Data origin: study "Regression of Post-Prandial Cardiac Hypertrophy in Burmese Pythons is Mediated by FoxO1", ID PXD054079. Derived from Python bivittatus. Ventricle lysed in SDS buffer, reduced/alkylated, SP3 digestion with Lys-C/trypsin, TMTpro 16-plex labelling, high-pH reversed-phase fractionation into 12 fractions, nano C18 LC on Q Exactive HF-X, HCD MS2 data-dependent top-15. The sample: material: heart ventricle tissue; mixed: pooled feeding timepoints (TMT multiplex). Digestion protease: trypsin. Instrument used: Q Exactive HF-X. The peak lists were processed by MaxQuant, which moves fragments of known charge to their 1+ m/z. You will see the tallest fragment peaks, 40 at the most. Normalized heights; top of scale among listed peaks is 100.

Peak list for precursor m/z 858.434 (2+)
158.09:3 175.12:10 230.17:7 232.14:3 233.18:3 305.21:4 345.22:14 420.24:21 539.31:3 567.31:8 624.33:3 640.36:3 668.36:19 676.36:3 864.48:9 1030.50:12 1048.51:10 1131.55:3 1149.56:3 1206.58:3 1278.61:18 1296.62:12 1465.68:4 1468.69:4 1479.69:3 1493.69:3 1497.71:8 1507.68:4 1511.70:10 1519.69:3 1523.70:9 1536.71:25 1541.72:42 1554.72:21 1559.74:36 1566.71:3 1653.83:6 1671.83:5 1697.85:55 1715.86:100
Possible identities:
1. [TMTpro]-DFTP[Oxidation]VC[Carbamidomethyl]TTELGR: 60%
Peak labels:
| m/z | ion |
|---|---|
| 158.09 | y1-NH3 |
| 175.12 | y1 |
| 232.14 | y2 |
| 305.21 | whole tag |
| 345.22 | y3 |
| 420.24 | b1 |
| 539.31 | a2 |
| 567.31 | b2 |
| 640.36 | a3 |
| 668.36 | b3 |
| 676.36 | y6 |
| 1030.50 | y9-H2O |
| 1048.51 | y9 |
| 1131.55 | y10-H2O |
| 1149.56 | y10 |
| 1278.61 | y11-H2O |
| 1296.62 | y11 |
| 1715.86 | precursor |